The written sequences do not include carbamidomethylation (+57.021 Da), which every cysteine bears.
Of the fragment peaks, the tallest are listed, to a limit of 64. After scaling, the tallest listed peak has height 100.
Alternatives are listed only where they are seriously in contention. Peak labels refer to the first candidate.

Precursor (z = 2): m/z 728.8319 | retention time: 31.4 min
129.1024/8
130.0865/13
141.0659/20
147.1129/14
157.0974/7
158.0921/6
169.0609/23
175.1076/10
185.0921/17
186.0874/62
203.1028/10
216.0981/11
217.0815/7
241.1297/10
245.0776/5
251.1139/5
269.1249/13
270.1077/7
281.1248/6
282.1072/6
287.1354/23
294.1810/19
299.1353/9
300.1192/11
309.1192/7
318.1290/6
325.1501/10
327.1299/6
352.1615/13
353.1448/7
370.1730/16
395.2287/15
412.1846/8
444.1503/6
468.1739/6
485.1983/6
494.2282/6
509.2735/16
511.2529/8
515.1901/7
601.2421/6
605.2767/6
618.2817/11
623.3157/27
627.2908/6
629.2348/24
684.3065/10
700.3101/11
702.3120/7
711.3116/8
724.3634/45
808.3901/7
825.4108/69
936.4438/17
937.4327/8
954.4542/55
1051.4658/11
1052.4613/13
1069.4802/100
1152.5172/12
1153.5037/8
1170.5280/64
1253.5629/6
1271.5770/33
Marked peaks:
m/z 129.1024: y1-H2O
m/z 130.0865: y1-NH3
m/z 147.1129: y1
m/z 158.0921: a2
m/z 169.0609: b2-NH3
m/z 175.1076: TT-CO internal
m/z 185.0921: TT-H2O internal
m/z 186.0874: b2
m/z 203.1028: TT internal
m/z 216.0981: NT internal
m/z 217.0815: TD internal
m/z 245.0776: DE internal
m/z 269.1249: b3-H2O
m/z 270.1077: b3-NH3
m/z 287.1354: b3
m/z 294.1810: y2
m/z 300.1192: TTD-H2O internal
m/z 318.1290: TTD internal
m/z 370.1730: b4-H2O
m/z 395.2287: y3
m/z 485.1983: b5-H2O
m/z 509.2735: y4
m/z 623.3157: y5
m/z 627.2908: y11-H2O++
m/z 684.3065: y12-H2O++
m/z 724.3634: y6
m/z 808.3901: y7-NH3
m/z 825.4108: y7
m/z 936.4438: y8-H2O
m/z 937.4327: y8-NH3
m/z 954.4542: y8
m/z 1051.4658: y9-H2O
m/z 1052.4613: y9-NH3
m/z 1069.4802: y9
m/z 1152.5172: y10-H2O
m/z 1153.5037: y10-NH3
m/z 1170.5280: y10
m/z 1253.5629: y11-H2O
m/z 1271.5770: y11
Plausible peptides:
1. ANTTDETTNNTFK	0.99
Monoisotopic mass: 1455.6478 Da | Intensity explained: 79% | Bond coverage: 11 of 12 | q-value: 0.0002 | Protein match: Uncharacterized protein (PBR_2875, D8DTC2) | Residues: 91-103 | Species: Segatella baroniae | Precursor neutral mass: 1455.649 Da | Order taken from the database: A1-N2

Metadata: Sample origin: Segatella baroniae B14. Experimental condition: strain: B14; material: cells; medium: M2-B. Proteins were proteolysed with trypsin. Instrument and fragmentation method: Q Exactive HF, HCD.